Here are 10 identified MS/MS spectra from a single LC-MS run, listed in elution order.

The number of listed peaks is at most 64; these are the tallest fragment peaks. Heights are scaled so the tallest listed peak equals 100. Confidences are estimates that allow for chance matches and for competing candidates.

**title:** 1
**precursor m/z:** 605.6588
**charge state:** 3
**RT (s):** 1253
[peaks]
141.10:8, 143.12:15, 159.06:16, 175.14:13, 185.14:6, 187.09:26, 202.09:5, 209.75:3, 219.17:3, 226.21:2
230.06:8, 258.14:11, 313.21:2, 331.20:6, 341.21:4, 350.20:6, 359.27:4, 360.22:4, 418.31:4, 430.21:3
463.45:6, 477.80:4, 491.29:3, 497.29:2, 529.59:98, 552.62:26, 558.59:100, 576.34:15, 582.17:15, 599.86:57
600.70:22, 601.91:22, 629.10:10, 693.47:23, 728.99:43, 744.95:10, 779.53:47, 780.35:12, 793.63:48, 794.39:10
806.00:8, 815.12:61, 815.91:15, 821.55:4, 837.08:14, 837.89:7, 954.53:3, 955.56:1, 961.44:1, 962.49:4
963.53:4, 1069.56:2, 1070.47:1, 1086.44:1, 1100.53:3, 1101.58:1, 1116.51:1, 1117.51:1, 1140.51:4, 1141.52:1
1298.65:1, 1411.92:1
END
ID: AASPYSQRPASPTAVRR
P(correct): 99%
Modified residues: none; Chemical formula: C77H127N27O24; Measured neutral mass: 1813.955 Da
Identified fragments: 143.12 is b2, 175.14 is y1, 202.09 is a3, 230.06 is b3, 331.20 is y2, 350.20 is y6²⁺, 430.21 is y3, 477.80 is y9²⁺, 529.59 is y14³⁺, 552.62 is y15-H2O³⁺ or y15-NH3³⁺, 558.59 is y15³⁺ or b11²⁺, 576.34 is y16-H2O³⁺ or y16-NH3³⁺, 582.17 is y16³⁺, 599.86 is prec-H2O³⁺, 693.47 is b14²⁺, 744.95 is y13²⁺, 793.63 is y14²⁺, 837.08 is y15²⁺, 954.53 is y9, 955.56 is y9 iso1, 1116.51 is b11, 1117.51 is b11 iso1

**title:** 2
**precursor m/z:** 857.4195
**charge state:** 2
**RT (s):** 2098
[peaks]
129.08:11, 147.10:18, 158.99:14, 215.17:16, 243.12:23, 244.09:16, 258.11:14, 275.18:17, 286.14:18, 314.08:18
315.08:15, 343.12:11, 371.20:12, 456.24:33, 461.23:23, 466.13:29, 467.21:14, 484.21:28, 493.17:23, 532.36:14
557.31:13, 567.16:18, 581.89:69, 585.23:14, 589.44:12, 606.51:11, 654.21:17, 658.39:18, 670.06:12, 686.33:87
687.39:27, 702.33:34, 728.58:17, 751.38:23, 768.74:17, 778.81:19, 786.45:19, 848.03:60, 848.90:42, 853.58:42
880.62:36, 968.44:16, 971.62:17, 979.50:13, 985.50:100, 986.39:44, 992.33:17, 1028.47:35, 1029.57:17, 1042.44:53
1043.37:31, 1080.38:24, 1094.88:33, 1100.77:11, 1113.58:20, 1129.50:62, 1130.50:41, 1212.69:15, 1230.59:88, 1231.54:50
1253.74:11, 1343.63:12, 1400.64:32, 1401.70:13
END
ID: GGGAAGLTSGGGGQPQWQK
P(correct): 99%
Modified residues: none; Chemical formula: C72H112N24O25; Measured neutral mass: 1712.824 Da
Identified fragments: 129.08 is y1-H2O, 147.10 is y1, 158.99 is W immonium, 215.17 is a4, 243.12 is b4, 258.11 is y2-NH3, 275.18 is y2, 286.14 is a5, 314.08 is b5, 343.12 is a6, 371.20 is b6, 456.24 is a7, 461.23 is y3, 466.13 is b7-H2O, 484.21 is b7, 493.17 is y9²⁺, 557.31 is a8, 567.16 is b8-H2O, 585.23 is b8, 654.21 is b9-H2O, 686.33 is y5, 687.39 is y5 iso1, 786.45 is b11, 848.03 is prec-H2O²⁺, 968.44 is y9-NH3, 985.50 is y9, 986.39 is y9 iso1, 1028.47 is b14, 1029.57 is b14 iso1, 1042.44 is y10, 1043.37 is y10 iso1, 1129.50 is y11, 1130.50 is y11 iso1, 1230.59 is y12, 1231.54 is y12 iso1, 1343.63 is y13, 1400.64 is y14, 1401.70 is y14 iso1

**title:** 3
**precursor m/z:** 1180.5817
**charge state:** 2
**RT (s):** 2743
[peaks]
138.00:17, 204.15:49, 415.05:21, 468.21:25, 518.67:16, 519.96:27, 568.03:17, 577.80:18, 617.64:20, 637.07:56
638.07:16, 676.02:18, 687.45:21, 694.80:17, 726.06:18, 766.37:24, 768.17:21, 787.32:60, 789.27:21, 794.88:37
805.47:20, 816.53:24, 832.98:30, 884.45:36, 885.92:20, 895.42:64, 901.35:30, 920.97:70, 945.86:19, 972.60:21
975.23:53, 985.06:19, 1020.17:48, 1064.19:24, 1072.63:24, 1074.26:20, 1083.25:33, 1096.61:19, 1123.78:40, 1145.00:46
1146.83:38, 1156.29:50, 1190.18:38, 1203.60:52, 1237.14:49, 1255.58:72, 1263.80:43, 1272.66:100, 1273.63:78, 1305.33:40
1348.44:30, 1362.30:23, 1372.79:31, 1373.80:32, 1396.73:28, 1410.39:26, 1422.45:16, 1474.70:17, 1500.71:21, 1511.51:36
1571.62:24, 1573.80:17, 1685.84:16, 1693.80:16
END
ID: [+42.0106]-SSDTSPAVVTTPPPPSMPHKER
P(correct): 90%
Modified residues: acetylation on the N-terminus; Chemical formula: C101H162N28O35S; Measured neutral mass: 2359.149 Da
Identified fragments: 415.05 is b4-H2O, 519.96 is b5, 637.07 is y11²⁺, 687.45 is y12²⁺, 787.32 is b8, 884.45 is y7, 920.97 is y17²⁺, 1072.63 is y20²⁺, 1272.66 is y11, 1273.63 is y11 iso1, 1373.80 is y12, 1474.70 is y13, 1573.80 is y14

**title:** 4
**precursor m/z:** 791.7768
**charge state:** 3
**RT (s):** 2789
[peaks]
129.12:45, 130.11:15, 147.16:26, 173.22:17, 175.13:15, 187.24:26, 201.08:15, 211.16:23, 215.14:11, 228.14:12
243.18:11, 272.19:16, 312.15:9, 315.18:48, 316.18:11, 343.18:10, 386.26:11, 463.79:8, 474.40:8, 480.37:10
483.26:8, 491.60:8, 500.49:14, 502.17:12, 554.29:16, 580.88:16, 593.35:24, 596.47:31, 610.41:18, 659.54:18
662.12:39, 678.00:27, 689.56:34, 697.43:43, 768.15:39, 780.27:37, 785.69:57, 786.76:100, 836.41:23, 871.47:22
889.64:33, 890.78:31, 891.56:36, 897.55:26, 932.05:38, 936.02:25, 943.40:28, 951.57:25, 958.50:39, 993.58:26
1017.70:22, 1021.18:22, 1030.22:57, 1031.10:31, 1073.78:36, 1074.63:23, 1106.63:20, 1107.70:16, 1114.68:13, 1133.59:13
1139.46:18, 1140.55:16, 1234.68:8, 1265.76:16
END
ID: VQDHIASELLKNKDSVPLAPAK
P(correct): 99%
Modified residues: none; Chemical formula: C105H177N29O33; Measured neutral mass: 2372.309 Da
Identified fragments: 129.12 is y1-H2O, 147.16 is y1, 211.16 is b2-NH3, 228.14 is b2, 315.18 is y3 or a3, 343.18 is b3, 386.26 is y4, 480.37 is b4, 593.35 is b5, 596.47 is y6, 678.00 is y19³⁺, 889.64 is b16²⁺, 897.55 is y9, 993.58 is b9, 1021.18 is b19-H2O²⁺, 1030.22 is b19²⁺, 1073.78 is y20²⁺, 1106.63 is b10, 1107.70 is b10 iso1, 1234.68 is b11

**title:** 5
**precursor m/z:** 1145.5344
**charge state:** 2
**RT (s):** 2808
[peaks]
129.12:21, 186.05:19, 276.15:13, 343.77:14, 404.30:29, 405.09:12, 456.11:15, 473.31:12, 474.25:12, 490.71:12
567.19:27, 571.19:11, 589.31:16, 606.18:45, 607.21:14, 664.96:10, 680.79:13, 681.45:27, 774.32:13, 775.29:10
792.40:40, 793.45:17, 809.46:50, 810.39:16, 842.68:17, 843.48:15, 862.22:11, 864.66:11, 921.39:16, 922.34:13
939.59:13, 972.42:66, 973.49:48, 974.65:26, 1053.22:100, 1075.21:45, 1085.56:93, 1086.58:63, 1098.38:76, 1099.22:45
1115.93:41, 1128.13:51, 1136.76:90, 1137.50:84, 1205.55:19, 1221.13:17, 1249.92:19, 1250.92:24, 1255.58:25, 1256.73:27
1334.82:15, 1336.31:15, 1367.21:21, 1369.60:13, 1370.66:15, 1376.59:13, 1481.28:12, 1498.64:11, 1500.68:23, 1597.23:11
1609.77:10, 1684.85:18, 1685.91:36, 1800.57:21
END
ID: GQGTFDGEENAVLYQNYKEK
P(correct): 99%
Modified residues: none; Chemical formula: C100H148N26O36; Measured neutral mass: 2289.054 Da
Identified fragments: 129.12 is y1-H2O, 186.05 is b2, 276.15 is y2, 404.30 is y3, 473.31 is b5-H2O, 474.25 is b5-NH3, 567.19 is y4, 589.31 is b6-NH3, 606.18 is b6, 607.21 is b6 iso1, 681.45 is y5, 774.32 is b8-H2O, 792.40 is b8, 793.45 is b8 iso1, 809.46 is y6, 810.39 is y6 iso1, 921.39 is b9, 972.42 is y7, 973.49 is y7 iso1, 1053.22 is y18²⁺, 1085.56 is y8, 1086.58 is y8 iso1, 1136.76 is prec-H2O²⁺, 1137.50 is prec-NH3²⁺, 1205.55 is b12, 1255.58 is y10, 1369.60 is y11, 1498.64 is y12, 1609.77 is b15, 1684.85 is y14

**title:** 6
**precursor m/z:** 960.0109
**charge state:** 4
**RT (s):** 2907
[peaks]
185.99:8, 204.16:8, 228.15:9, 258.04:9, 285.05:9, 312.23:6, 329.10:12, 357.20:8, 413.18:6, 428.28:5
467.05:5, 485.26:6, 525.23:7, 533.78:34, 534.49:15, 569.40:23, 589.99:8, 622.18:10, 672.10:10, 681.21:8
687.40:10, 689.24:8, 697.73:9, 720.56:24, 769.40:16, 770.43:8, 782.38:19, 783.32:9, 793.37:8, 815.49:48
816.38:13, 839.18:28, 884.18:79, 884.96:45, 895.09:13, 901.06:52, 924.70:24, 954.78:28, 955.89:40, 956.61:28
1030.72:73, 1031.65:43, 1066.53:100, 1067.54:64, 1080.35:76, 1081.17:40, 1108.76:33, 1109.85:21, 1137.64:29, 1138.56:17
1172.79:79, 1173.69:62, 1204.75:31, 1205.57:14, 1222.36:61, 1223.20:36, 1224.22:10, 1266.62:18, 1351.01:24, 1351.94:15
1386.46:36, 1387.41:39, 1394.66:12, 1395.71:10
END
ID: TNRPLPPPPSQRPAEQPPVVGQVQEAPSIGLNNSHK
P(correct): 90%
Modified residues: none; Chemical formula: C167H270N52O52; Measured neutral mass: 3836.014 Da
Identified fragments: 428.28 is b8-H2O²⁺, 467.05 is y4-H2O, 485.26 is y4, 533.78 is y10²⁺, 569.40 is y11²⁺, 687.40 is b19³⁺, 769.40 is y7, 770.43 is y7 iso1, 782.38 is b22³⁺, 815.49 is b23³⁺, 884.18 is b16²⁺, 901.06 is b25³⁺, 924.70 is b26³⁺, 955.89 is prec-H2O⁴⁺, 956.61 is y27³⁺, 1030.72 is b19²⁺, 1066.53 is y10, 1067.54 is y10 iso1, 1080.35 is b20²⁺ or b31³⁺, 1108.76 is b21²⁺, 1137.64 is y11, 1138.56 is y11 iso1, 1172.79 is b22²⁺, 1222.36 is b23²⁺, 1266.62 is y12, 1351.01 is b25²⁺, 1386.46 is b26²⁺, 1394.66 is y13, 1395.71 is y13 iso1

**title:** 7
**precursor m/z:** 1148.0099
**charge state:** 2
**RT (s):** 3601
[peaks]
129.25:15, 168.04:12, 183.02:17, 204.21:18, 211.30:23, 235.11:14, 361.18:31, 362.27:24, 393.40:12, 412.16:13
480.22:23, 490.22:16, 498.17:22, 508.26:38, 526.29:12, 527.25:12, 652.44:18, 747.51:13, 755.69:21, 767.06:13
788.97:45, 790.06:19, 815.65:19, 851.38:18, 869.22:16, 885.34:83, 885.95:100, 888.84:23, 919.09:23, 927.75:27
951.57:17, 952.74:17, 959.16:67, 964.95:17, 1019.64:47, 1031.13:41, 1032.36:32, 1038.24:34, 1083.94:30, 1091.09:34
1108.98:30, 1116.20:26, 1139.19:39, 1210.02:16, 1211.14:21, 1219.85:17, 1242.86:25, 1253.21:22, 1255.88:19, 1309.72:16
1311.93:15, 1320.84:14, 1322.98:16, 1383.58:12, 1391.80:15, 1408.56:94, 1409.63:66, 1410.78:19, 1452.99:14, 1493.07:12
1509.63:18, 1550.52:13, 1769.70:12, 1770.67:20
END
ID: SFGSFPYTPSADSNSFHQYR
P(correct): 90%
Modified residues: none; Chemical formula: C104H139N27O33; Measured neutral mass: 2294.005 Da
Identified fragments: 235.11 is b2, 361.18 is b4-H2O, 498.17 is a5, 508.26 is b5-H2O, 526.29 is b5, 755.69 is y13²⁺, 869.22 is b8-H2O, 885.34 is y15²⁺, 951.57 is y7, 959.16 is y16²⁺, 1031.13 is y18²⁺, 1038.24 is y8, 1139.19 is prec-H2O²⁺, 1408.56 is y12, 1409.63 is y12 iso1, 1509.63 is y13, 1769.70 is y15

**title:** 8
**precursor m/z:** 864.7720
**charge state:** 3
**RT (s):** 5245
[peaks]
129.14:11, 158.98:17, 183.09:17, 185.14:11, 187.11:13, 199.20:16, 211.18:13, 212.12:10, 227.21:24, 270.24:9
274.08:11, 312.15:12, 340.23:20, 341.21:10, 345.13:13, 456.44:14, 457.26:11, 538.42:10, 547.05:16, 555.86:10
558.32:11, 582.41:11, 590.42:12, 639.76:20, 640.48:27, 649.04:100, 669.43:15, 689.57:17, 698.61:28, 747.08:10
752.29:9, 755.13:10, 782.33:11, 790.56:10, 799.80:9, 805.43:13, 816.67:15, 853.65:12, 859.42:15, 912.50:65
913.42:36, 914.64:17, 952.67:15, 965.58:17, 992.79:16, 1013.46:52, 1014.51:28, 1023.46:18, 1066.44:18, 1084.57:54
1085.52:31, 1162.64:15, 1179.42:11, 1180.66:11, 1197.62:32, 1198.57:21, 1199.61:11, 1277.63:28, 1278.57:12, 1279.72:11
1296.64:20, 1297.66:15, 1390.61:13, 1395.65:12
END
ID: QTLMHLDIASADVLATPQETYFK
P(correct): 90%
Modified residues: none; Chemical formula: C116H182N28O37S; Measured neutral mass: 2591.294 Da
Identified fragments: 129.14 is y1-H2O, 555.86 is b10²⁺, 558.32 is y4, 582.41 is b11-H2O²⁺, 649.04 is y11²⁺ or b12²⁺, 689.57 is b13-H2O²⁺, 698.61 is b13²⁺, 755.13 is b14²⁺, 790.56 is b15²⁺, 912.50 is y7, 913.42 is y7 iso1, 1013.46 is y8, 1014.51 is y8 iso1, 1023.46 is b9, 1084.57 is y9, 1085.52 is y9 iso1, 1197.62 is y10, 1198.57 is y10 iso1, 1296.64 is y11 or b12, 1395.65 is b13

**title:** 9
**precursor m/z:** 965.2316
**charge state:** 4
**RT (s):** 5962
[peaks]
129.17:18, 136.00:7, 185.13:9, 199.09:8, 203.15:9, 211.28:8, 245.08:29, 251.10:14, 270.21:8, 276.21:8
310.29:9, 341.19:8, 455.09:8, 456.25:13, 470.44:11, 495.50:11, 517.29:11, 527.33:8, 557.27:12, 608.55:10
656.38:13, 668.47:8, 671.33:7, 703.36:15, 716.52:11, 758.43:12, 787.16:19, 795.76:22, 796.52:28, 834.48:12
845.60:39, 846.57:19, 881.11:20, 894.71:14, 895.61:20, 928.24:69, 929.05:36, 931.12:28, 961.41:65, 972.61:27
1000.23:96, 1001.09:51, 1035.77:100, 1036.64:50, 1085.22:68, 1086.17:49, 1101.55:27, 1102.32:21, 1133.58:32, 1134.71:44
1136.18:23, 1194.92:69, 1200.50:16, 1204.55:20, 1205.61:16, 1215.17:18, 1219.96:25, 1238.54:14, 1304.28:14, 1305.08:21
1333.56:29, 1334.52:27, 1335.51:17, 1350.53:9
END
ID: [-17.0265]-QVDELEHWIAEKEVVAGSPELGQDFEHVSVLQEK
P(correct): 99%
Modified residues: cyclisation to pyroglutamate on the N-terminus; Chemical formula: C172H261N43O58; Measured neutral mass: 3856.897 Da
Identified fragments: 129.17 is y1-H2O, 211.28 is b2, 276.21 is y2, 455.09 is b4, 470.44 is y8²⁺, 517.29 is y4, 608.55 is y10²⁺, 703.36 is y6, 758.43 is y13²⁺, 834.48 is b7, 845.60 is b14²⁺, 928.24 is y16²⁺, 1000.23 is y18²⁺, 1035.77 is y19²⁺, 1085.22 is y20²⁺, 1133.58 is b9, 1134.71 is y21²⁺, 1194.92 is b32³⁺, 1200.50 is b22²⁺, 1204.55 is b10, 1205.61 is b10 iso1, 1333.56 is b11, 1334.52 is b11 iso1

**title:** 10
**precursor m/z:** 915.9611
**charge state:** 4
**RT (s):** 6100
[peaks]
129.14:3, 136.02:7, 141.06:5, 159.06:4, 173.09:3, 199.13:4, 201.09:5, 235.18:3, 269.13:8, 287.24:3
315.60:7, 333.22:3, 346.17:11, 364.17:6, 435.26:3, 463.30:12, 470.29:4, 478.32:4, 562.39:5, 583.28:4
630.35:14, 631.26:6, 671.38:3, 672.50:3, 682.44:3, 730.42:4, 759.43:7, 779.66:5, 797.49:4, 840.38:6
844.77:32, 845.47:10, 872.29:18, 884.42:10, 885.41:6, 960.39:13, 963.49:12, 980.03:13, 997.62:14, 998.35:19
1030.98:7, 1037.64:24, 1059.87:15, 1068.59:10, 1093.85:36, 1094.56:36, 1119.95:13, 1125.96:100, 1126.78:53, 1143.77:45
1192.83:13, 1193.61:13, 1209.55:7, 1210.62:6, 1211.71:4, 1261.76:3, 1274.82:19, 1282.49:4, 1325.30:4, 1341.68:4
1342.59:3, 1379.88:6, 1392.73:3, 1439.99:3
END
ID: ASQPTSVISQVIDMRDEEFSVSSVLASDVIHASR
P(correct): 90%
Modified residues: none; Chemical formula: C155H254N44O56S; Measured neutral mass: 3659.815 Da
Identified fragments: 141.06 is b2-H2O, 159.06 is b2, 269.13 is b3-H2O, 287.24 is b3, 333.22 is y3, 470.29 is y4, 478.32 is y9²⁺, 583.28 is y5, 671.38 is b7, 682.44 is y6, 797.49 is y7, 884.42 is y8, 885.41 is y8 iso1, 997.62 is y27³⁺, 1059.87 is y29³⁺, 1068.59 is y10, 1119.95 is y31-H2O³⁺ or y31-NH3³⁺, 1125.96 is y31³⁺, 1341.68 is y13, 1342.59 is y13 iso1

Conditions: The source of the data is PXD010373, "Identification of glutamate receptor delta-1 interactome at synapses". This one is from Mus musculus. The study maps proteins that bind the glutamate receptor delta-1 (GluD1) at developing synapses, to explain how it organises inhibitory synapses. GluD1 was immunoprecipitated from synaptic membrane fractions of postnatal day 15 mouse brains in three independent replicates, each compared with a control pull-down using total rabbit IgG. The sample: strain: Swiss; material: brain synaptic membrane fraction; time: postnatal day 15; extract: immunoprecipitation, on-bead tryptic digest. enzyme=trypsin. Precursors were fragmented using HCD; instrument: Orbitrap Fusion Lumos. Fragment tolerance: 0.5 m/z.